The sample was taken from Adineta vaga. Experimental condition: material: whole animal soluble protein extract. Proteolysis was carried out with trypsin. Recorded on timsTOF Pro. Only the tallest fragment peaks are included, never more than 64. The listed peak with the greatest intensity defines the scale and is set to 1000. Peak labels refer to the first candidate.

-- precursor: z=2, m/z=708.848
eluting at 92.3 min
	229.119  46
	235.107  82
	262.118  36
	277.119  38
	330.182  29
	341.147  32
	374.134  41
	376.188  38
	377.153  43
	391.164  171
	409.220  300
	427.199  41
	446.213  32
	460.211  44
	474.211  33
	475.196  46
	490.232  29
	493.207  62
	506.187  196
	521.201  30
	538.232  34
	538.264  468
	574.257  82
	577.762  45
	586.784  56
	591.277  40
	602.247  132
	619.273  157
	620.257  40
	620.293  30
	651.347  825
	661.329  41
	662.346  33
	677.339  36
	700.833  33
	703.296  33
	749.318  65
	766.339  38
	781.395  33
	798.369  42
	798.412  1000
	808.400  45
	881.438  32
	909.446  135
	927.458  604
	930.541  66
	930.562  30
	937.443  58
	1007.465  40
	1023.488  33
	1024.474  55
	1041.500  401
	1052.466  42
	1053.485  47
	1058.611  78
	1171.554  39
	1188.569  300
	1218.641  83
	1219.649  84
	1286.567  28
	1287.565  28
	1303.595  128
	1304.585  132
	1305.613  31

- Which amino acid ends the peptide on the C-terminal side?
  Arginine, R.

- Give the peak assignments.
  409.220 is y3 +SFR, 538.264 is y4 +E, 651.347 is y5 +L, 798.412 is y6 +F, 927.458 is y7 +E, 1041.500 is y8 +N, 1188.569 is y9 +F, 1303.595 is y10 +D, 229.119 is b2 +ID, 376.188 is b3 +F, 490.232 is b4 +N, 619.273 is b5 +E, 766.339 is b6 +F, 781.395 is y6-NH3, 909.446 is y7-H2O, 1023.488 is y8-H2O, 1024.474 is y8-NH3, 1171.554 is y9-NH3, 1286.567 is y10-NH3, 602.247 is b5-NH3, 749.318 is b6-NH3, 591.277 is a5, 235.107 is int SF, 262.118 is int FN, 277.119 is int EF, 391.164 is int FNE, 506.187 is int DFNE, 538.232 is int FNEF, 1287.565 is y10-NH3 isotope

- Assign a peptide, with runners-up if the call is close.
  IDFNEFLESFR [secure, 99%]

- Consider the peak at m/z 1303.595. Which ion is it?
  The signal at m/z 1303.595 corresponds to y10, namely the last 10 residues (DFNEFLESFR), charge 1+.

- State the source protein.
  Serine/threonine-protein phosphatase (XAT740_LOCUS8876, A0A814AV10, Adineta ricciae), residues 642 to 652; it is shared, with other genes numbering 7.